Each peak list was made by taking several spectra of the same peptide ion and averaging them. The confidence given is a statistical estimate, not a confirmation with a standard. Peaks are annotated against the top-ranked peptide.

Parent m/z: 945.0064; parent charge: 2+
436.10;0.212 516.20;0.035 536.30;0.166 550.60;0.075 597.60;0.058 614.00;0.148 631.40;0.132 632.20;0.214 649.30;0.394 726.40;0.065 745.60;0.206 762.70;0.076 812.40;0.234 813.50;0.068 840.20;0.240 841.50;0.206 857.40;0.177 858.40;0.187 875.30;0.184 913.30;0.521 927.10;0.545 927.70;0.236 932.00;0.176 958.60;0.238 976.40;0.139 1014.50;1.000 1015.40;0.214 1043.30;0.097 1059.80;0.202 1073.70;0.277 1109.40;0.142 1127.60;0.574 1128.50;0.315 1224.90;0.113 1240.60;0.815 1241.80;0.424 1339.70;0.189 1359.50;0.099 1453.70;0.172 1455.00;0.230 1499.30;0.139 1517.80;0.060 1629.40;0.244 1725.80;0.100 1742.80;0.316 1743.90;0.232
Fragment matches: 436.10 = b4; 536.30 = y4; 632.20 = b6-NH3; 649.30 = b6; 812.40 = y6; 813.50 = y6+i; 857.40 = b8-H2O; 858.40 = b8-NH3; 875.30 = b8; 913.30 = y7; 976.40 = b9; 1014.50 = y8; 1015.40 = y8+i; 1127.60 = y9; 1128.50 = y9+i; 1240.60 = y10; 1339.70 = y11; 1453.70 = y12; 1725.80 = b15-NH3; 1742.80 = b15; 1743.90 = b15+i
Interpretation: SSNFNVLLTTFEYIIK (99%)
Modifications: none | Molecular formula: C89H137N19O26 | Share of listed intensity explained: 59% | Bond coverage: 9 of 15 | Species: Schizosaccharomyces pombe | Order taken from the database: S1-F4, F11-E12, Y13-I15

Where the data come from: The sample originates from Schizosaccharomyces pombe. Fragmentation by CID. Fragments were measured at unit resolution, so match them within 0.5 m/z.